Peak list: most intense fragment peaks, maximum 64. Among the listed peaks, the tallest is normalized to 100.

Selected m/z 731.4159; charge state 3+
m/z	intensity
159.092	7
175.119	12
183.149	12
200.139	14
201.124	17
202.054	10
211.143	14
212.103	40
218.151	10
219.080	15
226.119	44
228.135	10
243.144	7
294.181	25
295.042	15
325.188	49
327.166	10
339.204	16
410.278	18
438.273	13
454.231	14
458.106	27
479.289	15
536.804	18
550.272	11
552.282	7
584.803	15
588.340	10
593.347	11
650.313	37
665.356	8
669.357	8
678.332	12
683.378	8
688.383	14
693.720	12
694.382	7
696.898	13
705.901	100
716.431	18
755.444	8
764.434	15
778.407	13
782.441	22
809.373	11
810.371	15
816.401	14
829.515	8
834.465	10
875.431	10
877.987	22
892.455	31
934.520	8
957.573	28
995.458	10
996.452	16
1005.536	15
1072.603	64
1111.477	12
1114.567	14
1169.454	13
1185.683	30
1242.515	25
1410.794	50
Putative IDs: {"LPNISASVPQLN[+0.9840]GAIKELQAK": 0.99}
Molecular formula: C97H166N26O31 | Precursor mass error: +2.1 ppm | Order taken from the database: A6-S7, P9-Q10, G13-A14, E17-Q19, A20-K21
Annotation: y2 = 218.15 | y5 = 588.34 | y6 = 716.43 | y7 = 829.52 | y9 = 957.57 | y9^2 = 479.29 | y10 = 1072.60 | y10^2 = 536.80 | y11 = 1185.68 | y11^2 = 593.35 | y13 = 1410.79 | y13^2 = 705.90 | y14^2 = 755.44 | y16^2 = 834.47 | y17^2 = 877.99 | y18^2 = 934.52 | y20^3 = 693.72 | b2 = 211.14 | b3 = 325.19 | b4 = 438.27 | b7 = 683.38 | b8 = 782.44 | y2-H2O = 200.14 | y2-NH3 = 201.12 | y13-H2O^2 = 696.90 | b7-H2O = 665.36 | b8-H2O = 764.43 | a2 = 183.15 | a4 = 410.28 | int PN = 212.10 | int PQ = 226.12 | int NI = 228.14 | int PQL = 339.20 | int PQLN[+0.9840] = 454.23

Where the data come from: The analysed material came from Maribacter sp. MAR_2009_72. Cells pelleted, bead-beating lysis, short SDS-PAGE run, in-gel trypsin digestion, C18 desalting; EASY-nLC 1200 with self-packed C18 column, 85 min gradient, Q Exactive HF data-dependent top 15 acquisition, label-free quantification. Conditions of this sample: strain: MAR_2009_72 (DSM 29384); material: cells; medium: HaHa_100V with 0.3 g/L casamino acids; treatment: galactose; dose: 2 g/L; time: harvest at OD600 0.25. Enzymatic digestion was performed using trypsin. Measured on Q Exactive HF (HCD).